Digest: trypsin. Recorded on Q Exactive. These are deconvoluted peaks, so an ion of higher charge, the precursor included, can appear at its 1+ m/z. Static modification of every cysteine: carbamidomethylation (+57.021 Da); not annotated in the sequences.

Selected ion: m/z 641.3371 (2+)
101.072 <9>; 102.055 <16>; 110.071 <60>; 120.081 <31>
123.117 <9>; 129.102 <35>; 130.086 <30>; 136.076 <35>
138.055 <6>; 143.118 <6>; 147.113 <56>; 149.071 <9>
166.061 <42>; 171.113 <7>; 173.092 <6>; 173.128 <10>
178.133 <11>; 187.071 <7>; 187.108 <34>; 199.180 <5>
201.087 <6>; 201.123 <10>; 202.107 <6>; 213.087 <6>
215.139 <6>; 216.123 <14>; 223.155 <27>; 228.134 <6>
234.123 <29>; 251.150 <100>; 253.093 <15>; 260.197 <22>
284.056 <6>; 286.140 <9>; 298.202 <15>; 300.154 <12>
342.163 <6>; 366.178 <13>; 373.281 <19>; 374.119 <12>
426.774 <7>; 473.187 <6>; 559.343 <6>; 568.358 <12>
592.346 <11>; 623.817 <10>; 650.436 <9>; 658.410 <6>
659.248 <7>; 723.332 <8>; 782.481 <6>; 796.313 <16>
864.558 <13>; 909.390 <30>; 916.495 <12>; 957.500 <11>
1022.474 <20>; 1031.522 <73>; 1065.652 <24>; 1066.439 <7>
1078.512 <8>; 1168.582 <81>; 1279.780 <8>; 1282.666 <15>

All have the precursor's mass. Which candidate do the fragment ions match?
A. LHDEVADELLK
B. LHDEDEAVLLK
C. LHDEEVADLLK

Candidate C, LHDEEVADLLK. Matched b and y ions per candidate: 10 for A, 10 for B and 13 for C.

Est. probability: 99%
Marked peaks: y1+ 147.11, y2+ 260.20, y3+ 373.28, y5+ 559.34, y6+ 658.41, y8+ 916.50, y9+ 1031.52, y10+ 1168.58, b2+ 251.15, b3+ 366.18, b6+ 723.33, b8+ 909.39, b9+ 1022.47, y1-H2O+ 129.10, y1-NH3+ 130.09, a2+ 223.16, int. VA-CO 143.12, int. VA 171.11, int. AD 187.07, int. HD 253.09, int. VAD 286.14, int. EVA 300.15, int. DEE 374.12, int. DEEV 473.19, immonium E 102.06, immonium H 110.07